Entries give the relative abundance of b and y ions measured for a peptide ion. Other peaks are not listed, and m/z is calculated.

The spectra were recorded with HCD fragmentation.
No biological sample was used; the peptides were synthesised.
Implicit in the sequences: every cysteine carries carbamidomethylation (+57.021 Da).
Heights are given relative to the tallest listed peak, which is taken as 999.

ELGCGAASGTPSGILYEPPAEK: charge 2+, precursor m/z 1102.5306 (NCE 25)
276.155 20 y2
444.245 50 y4
460.186 20 b4
541.298 999 y5
588.245 70 b6
659.282 80 b7
670.341 140 y6
746.314 50 b8
803.335 20 b9
833.404 80 y7
904.383 130 b10
946.488 110 y8
952.957 10 y19++
981.467 50 y20++
1059.572 10 y9
1116.594 30 y10
1258.573 40 b14
1300.678 350 y12
1371.657 20 b15
1401.726 40 y13
1458.747 100 y14
1534.721 30 b16
1545.780 110 y15
1616.817 70 y16
1663.763 100 b17
1744.875 20 y18

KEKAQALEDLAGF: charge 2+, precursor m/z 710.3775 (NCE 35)
166.086 999 y1
223.108 859 y2
258.145 80 b2
294.145 200 y3
328.690 30 b6++
385.232 80 b7++
386.240 90 b3
407.229 30 y4
449.753 70 b8++
457.277 80 b4
507.267 739 b9++
563.809 80 b10++
585.336 170 b5
599.327 40 b11++
627.838 20 b12++
656.373 190 b6
769.457 140 b7
898.499 80 b8
1013.526 230 b9
1126.610 100 b10
1197.647 60 b11
1254.669 20 b12

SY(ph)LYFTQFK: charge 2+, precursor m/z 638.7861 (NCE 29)
147.113 90 y1
294.181 110 y2
331.069 999 b2
422.240 60 y3
444.153 500 b3
523.287 300 y4
607.216 80 b4
670.356 500 y5
833.419 689 y6
946.503 599 y7
1189.533 60 y8

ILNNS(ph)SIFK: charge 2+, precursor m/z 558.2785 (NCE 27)
147.113 230 y1
227.175 480 b2
294.181 130 y2
341.218 30 b3
407.265 30 y3
445.194 80 y7++
494.297 50 y4
501.736 220 y8++
661.296 40 y5
775.339 100 y6
889.382 999 y7
1002.466 340 y8